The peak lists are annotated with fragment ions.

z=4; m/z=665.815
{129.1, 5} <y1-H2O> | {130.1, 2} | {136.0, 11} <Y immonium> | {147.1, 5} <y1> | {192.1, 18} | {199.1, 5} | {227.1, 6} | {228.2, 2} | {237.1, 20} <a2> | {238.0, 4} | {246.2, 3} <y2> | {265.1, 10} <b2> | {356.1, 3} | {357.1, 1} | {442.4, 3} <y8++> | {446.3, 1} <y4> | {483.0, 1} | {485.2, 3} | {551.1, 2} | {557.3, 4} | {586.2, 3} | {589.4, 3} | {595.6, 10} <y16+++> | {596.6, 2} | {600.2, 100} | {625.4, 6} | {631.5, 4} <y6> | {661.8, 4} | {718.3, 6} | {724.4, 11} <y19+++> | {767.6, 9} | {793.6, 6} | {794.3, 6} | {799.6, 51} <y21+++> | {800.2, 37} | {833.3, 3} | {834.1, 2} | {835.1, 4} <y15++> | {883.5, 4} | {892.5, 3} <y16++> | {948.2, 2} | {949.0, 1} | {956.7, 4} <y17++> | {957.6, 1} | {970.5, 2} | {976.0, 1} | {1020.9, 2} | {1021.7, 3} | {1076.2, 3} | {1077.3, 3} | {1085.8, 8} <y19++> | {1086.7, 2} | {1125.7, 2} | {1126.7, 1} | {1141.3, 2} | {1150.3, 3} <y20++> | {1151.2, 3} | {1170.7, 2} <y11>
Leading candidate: YTPEEEQDLEKQGTEHDGQSLVK, 99%
PTMs: none; Chemical formula: C112H174N30O45; Monoisotopic mass: 2659.2249 Da; Intensity explained: 37%; Bond coverage: 12 of 22; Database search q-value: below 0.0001; From protein: Protein ITPRID2 (Itprid2, Q922B9); Location: 774-796; Taxon: Mus musculus; Observed mass: 2659.231 Da; Order taken from the database: Y1-T2, L9-Q12, G13-E15, H16-D17, G18-Q19, S20-L21

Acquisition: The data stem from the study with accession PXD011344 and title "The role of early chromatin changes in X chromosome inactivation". Species of origin: Mus musculus. Experimental condition: strain: TX1072 female embryonic stem cell line or derived clone; material: embryonic stem cell nuclear extract; extract: anti-FLAG immunoprecipitation, on-bead digest. Proteolysis was carried out with trypsin. Instrument used: Orbitrap Fusion. Fragmentation used: HCD. Low-resolution MS/MS; allow 0.5 m/z on fragment masses.